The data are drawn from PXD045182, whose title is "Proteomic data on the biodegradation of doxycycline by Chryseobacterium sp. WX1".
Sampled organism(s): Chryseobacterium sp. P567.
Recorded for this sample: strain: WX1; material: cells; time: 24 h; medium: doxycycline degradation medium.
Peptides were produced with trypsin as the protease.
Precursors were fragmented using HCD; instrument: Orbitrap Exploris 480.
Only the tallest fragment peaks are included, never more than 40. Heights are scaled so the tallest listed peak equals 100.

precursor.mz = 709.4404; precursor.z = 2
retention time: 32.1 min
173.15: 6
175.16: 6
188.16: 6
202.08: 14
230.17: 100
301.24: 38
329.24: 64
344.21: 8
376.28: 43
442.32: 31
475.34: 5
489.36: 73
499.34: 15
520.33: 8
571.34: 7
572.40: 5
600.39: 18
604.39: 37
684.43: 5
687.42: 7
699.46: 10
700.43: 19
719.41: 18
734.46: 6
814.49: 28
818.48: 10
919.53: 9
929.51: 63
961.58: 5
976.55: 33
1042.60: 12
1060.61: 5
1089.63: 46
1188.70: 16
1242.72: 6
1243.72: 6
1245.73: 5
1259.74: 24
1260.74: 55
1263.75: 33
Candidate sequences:
- [TMT6plex]-VLGTVDDIK[TMT6plex] (confidence 90%)
Monoisotopic mass: 1416.8594 Da | Bonds covered: 8 of 8 | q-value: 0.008 | Observed mass: 1416.866 Da
Labelled peaks: 230.17 is intact tag | 301.24 is a1 | 329.24 is b1 | 376.28 is y1 | 442.32 is b2 | 489.36 is y2 | 499.34 is b3 | 572.40 is a4 | 600.39 is b4 | 604.39 is y3 | 699.46 is b5 | 700.43 is p-H2O++ | 719.41 is y4 | 814.49 is b6 | 818.48 is y5 | 919.53 is y6 | 929.51 is b7 | 976.55 is y7 | 1042.60 is b8 | 1089.63 is y8